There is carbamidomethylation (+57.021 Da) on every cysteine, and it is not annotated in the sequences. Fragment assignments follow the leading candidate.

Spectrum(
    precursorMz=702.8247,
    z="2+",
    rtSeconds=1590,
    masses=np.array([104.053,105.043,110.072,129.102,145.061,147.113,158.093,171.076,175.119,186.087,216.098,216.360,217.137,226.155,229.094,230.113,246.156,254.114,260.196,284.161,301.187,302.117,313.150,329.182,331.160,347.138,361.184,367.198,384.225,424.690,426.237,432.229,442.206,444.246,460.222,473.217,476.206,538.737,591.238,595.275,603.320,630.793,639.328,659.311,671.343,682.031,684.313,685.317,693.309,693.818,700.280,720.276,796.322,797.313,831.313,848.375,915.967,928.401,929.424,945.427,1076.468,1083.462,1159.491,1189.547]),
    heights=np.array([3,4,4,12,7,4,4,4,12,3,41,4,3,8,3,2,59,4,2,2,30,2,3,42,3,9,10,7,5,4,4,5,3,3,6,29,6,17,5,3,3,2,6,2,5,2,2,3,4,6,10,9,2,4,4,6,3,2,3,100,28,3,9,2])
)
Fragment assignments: 104.05 = immonium M | 145.06 = b2 | 158.09 = y1-NH3 | 175.12 = y1 | 216.10 = b3 | 226.16 = internal PK | 246.16 = y2 | 301.19 = a4 | 329.18 = b4 | 361.18 = y3 | 424.69 = y7^2+ | 432.23 = a5 | 442.21 = b5-H2O | 460.22 = b5 | 473.22 = y8^2+ | 476.21 = y4 | 538.74 = y9^2+ | 591.24 = y5 | 595.28 = y10^2+ | 630.79 = y11^2+ | 659.31 = y12^2+ | 693.82 = precursor-H2O^2+ | 700.28 = internal PKEDDD | 720.28 = y6 | 848.38 = y7 | 928.40 = y8-NH3 | 945.43 = y8 | 1076.47 = y9 | 1159.49 = b11 | 1189.55 = y10
Candidate sequences: {"SGAIMPKEDDDAR": "99%"}
Matched intensity: 78%
Cleavages seen: 12 of 12
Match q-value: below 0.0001
Protein match: Mercuric reductase A (Esi_0098_0083, D7G9I3)
Residues: 118-130
Observed mass: 1403.635 Da
Residues the ladder does not order: none

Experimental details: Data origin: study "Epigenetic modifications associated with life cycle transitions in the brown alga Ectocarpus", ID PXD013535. The sample is from Ectocarpus siliculosus. Conditions of this sample: strain: Ec32; material: histones from isolated nuclei; extract: acid-extracted histones, SDS-PAGE gel band, protease digest. Digest: trypsin. Instrument: Q Exactive HF-X (fragmentation by HCD).